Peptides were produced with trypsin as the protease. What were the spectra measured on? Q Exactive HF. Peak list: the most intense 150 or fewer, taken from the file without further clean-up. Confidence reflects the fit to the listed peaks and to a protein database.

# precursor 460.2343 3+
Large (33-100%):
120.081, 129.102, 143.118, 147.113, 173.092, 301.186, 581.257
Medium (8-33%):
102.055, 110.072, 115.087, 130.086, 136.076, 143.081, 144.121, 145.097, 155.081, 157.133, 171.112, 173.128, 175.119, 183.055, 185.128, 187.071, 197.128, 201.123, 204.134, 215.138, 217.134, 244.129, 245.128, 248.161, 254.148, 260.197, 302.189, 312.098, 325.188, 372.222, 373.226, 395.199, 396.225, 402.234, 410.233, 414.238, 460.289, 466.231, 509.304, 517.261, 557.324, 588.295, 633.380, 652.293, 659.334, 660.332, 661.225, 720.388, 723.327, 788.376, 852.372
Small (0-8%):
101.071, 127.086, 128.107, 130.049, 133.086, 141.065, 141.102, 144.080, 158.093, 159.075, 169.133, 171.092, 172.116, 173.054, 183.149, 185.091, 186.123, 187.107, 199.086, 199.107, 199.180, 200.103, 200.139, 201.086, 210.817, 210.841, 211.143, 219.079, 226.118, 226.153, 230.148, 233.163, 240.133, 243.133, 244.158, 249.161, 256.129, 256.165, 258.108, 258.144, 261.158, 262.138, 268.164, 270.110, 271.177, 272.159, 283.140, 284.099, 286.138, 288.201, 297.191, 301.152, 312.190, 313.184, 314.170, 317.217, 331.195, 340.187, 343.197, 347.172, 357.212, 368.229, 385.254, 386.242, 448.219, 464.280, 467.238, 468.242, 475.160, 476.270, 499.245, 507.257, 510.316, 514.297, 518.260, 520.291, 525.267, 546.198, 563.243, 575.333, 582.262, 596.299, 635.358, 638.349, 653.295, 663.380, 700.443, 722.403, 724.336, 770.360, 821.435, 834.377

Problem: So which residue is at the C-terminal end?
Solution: K, lysine.

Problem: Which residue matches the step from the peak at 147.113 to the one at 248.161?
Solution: The step is 101.048; threonine (T) has residue mass 101.048 and matches it.

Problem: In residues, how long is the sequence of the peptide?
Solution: It contains 14 residues.

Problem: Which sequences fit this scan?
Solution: {"GLTAAIEAADAM[Oxidation]TK": "confident, 99%"}

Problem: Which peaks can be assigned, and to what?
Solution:
- 143.118: a2
- 147.113: y1
- 129.102: y1-18
- 581.257: y5
- 244.129: internal-TAA
- 102.055: immonium E
- 517.261: y5-64
- 466.231: y4
- 130.086: y1-17
- 171.112: b2
- 402.234: y4-64
- 659.334: y7-64
- 652.293: y6
- 396.225: b5-18
- 248.161: y2
- 588.295: y6-64
- 723.327: y7
- 414.238: b5
- 254.148: b3-18
- 395.199: y3
- 325.188: b4-18
- 509.304: b6-18
- 788.376: y8-64
- 852.372: y8
- 144.121: a2 13C
- 245.128: internal-TAA 13C
- 660.332: y7-64 13C
- 331.195: y3-64
- 226.118: internal-TAA-18
- 258.108: internal-AAD
- 272.159: b3
- 518.260: y5-64 13C
- 638.349: b7-18
- 230.148: y2-18
- 314.170: internal-AIE
- 386.242: a5
- 724.336: y7 13C
- 582.262: y5 13C
- 653.295: y6 13C
- 256.165: internal-AAI
- 172.116: b2 13C
- 563.243: y5-18
- 343.197: b4
- 249.161: y2 13C
- 357.212: internal-LTAA
- 510.316: b6-18 13C
- 448.219: y4-18
- 467.238: y4 13C

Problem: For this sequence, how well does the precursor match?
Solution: The theoretical value, m/z 460.2343, yields a relative error of +0.1 ppm.